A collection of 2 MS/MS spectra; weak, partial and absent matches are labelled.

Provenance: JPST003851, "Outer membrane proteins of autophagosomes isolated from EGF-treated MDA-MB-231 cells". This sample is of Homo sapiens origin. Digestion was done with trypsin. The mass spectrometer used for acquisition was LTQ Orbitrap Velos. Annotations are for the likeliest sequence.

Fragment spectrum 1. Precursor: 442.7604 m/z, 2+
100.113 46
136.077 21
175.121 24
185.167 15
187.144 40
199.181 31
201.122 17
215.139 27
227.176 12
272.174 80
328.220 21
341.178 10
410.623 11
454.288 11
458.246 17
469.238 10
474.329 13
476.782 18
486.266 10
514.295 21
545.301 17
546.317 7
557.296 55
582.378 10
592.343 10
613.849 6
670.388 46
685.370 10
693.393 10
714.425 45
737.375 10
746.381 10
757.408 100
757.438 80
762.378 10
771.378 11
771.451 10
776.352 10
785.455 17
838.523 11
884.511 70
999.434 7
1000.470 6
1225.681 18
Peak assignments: 175.12 (y1+ +R), 272.17 (y2+ +P), 557.30 (y5+ +VAD), 670.39 (y6+ +L), 215.14 (b2+ +TL), 328.22 (b3+ +L), 187.14 (a2+)
Hits:
  TLLVADPR | toss-up, 40%

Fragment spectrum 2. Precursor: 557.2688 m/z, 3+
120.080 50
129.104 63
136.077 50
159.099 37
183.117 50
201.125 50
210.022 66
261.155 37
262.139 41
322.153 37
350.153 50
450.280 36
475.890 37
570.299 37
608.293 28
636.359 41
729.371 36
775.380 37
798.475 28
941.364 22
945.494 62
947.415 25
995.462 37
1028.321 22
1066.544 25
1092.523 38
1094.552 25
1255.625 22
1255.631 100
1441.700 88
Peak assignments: 261.16 (y2+ +NK), 775.38 (y6+), 945.49 (y8+ +GL), 1255.63 (y10+ +YF), 1441.70 (y11+ +W), 129.10 (y1-H2O+), 201.13 (a2+), 120.08 (imm(F)), 136.08 (imm(Y))
Hits:
  EVWYFGLHYVDNK | very likely, 85%
Modified residues: none
Chemical formula: C81H108N18O21
Explained intensity: 36%
Bonds covered: 5 of 12
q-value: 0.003